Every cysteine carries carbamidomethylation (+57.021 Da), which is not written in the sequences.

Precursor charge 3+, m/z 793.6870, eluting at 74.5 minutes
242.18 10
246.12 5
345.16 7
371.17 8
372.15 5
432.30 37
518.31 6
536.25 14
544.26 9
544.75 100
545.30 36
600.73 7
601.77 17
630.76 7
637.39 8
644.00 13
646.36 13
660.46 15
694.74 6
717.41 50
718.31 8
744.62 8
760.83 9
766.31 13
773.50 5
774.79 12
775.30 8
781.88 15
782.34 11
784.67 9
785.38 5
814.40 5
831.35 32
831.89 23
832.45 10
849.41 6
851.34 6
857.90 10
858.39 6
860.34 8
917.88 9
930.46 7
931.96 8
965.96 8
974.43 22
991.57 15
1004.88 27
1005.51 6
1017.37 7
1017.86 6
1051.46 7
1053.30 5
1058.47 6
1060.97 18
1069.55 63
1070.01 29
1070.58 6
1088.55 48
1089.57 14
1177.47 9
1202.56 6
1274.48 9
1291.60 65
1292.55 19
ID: IQEFFGHASCNPCNGDISVAR
Match probability: 0.99
Not ruled out: n/a
Formula: C100H151N31O33S2; Theoretical neutral mass: 2378.0532 Da; Backbone bonds with an ion: 16 of 20; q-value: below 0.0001; Source protein: (S)-ureidoglycine aminohydrolase cupin domain-containing protein (AB1Y20_003278, A0AB34JED3); Organism: Prymnesium parvum
Assignments:
242.18 10 b2
246.12 5 y2
345.16 7 y3
371.17 8 b3
372.15 5 ?
432.30 37 y4
518.31 6 b4
536.25 14 y10-NH3^2+ or y10-H2O^2+
544.26 9 ?
544.75 100 y10^2+
545.30 36 y5
600.73 7 ?
601.77 17 y11^2+
630.76 7 ?
637.39 8 a5 or b11-H2O^2+
644.00 13 ?
646.36 13 b11^2+
660.46 15 y6
694.74 6 b12^2+
717.41 50 y7
718.31 8 y7 M+1
744.62 8 ?
760.83 9 y14^2+
766.31 13 b13-NH3^2+ or b13-H2O^2+
773.50 5 ?
774.79 12 b13^2+
775.30 8 ?
781.88 15 ?
782.34 11 ?
784.67 9 ?
785.38 5 ?
814.40 5 y8-NH3
831.35 32 y8
831.89 23 b14^2+
832.45 10 ?
849.41 6 ?
851.34 6 ?
857.90 10 y16^2+
858.39 6 ?
860.34 8 b15^2+
917.88 9 b16^2+
930.46 7 b8
931.96 8 ?
965.96 8 ?
974.43 22 b17^2+
991.57 15 y9
1004.88 27 y18^2+
1005.51 6 ?
1017.37 7 ?
1017.86 6 b18^2+
1051.46 7 ?
1053.30 5 ?
1058.47 6 b19-H2O^2+
1060.97 18 ?
1069.55 63 y19^2+
1070.01 29 ?
1070.58 6 ?
1088.55 48 y10
1089.57 14 y10 M+1
1177.47 9 b10
1202.56 6 y11
1274.48 9 ?
1291.60 65 b11
1292.55 19 b11 M+1

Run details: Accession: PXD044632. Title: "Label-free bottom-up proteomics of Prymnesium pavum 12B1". Sample species: Prymnesium parvum. Sample conditions: strain: 12B1; material: lyophilized cell pellet; extract: tryptic peptides (urea/SDS lysate). Cleaved with trypsin. The instrument was Orbitrap Fusion, and the fragmentation method was CID. Low-resolution MS/MS; allow 0.5 m/z on fragment masses.